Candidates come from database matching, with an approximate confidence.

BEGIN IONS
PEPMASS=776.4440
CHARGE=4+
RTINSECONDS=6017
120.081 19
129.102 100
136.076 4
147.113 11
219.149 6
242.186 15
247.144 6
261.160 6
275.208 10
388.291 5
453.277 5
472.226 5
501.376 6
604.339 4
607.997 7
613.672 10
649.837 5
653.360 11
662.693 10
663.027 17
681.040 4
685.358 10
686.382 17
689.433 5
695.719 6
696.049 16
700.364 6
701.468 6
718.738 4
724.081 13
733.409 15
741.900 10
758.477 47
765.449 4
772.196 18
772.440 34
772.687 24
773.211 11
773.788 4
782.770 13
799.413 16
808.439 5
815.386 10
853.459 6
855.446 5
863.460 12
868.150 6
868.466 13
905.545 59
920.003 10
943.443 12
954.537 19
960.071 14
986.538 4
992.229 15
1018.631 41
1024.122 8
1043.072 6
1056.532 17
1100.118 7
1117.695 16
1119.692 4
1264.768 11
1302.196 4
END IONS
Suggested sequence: KLGGSQEDQIKNAIDKLFVLFGAEILKK
How sure: firm, 99%
Runners-up: n/a
Modifications: none; Precursor mass error: -0.6 ppm; Matched intensity: 70%; From protein: Transaldolase (TALDO1, P37837); Precursor neutral mass: 3101.747 Da; Residues the ladder does not order: G3-E7, G22-E24
Peak identities: y1 +K (147.113), y2 +K (275.208), y3 +L (388.291), y4 +I (501.376), y7 +GAE (758.477), y8 +F (905.545), y8++ (453.277), y9 +L (1018.631), y10 +V (1117.695), y11 +F (1264.768), y12++ +L (689.433), y17++ (960.071), y18++ +K (1024.122), y26+++ (954.537), y27+++ +L (992.229), b2 +KL (242.186), b7 (700.364), b8 +D (815.386), b9 +Q (943.443), b9++ (472.226), b10 +I (1056.532), b12++ +KN (649.837), b13++ +A (685.358), b14++ +I (741.900), b15++ +D (799.413), b16++ +K (863.460), b17++ +L (920.003), b17+++ (613.672), b18+++ +F (662.693), b19++ +V (1043.072), b19+++ (695.719), b20+++ +L (733.409), y1-H2O (129.102), int FV-CO (219.149), int FV (247.144), int LF (261.160), imm(F) (120.081), b18+++ 13C (663.027)

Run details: Species sampled: Homo sapiens. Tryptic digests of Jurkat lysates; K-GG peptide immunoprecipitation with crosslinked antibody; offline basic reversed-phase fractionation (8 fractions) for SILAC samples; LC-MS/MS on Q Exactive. Experimental condition: strain: Jurkat; extract: K-GG peptide immunoprecipitation; method: SILAC triple labelling (light/medium/heavy), basic reversed-phase fractionation; fraction: basic reversed-phase fraction 8. Proteins were digested with trypsin. MS2 fragmentation method: HCD.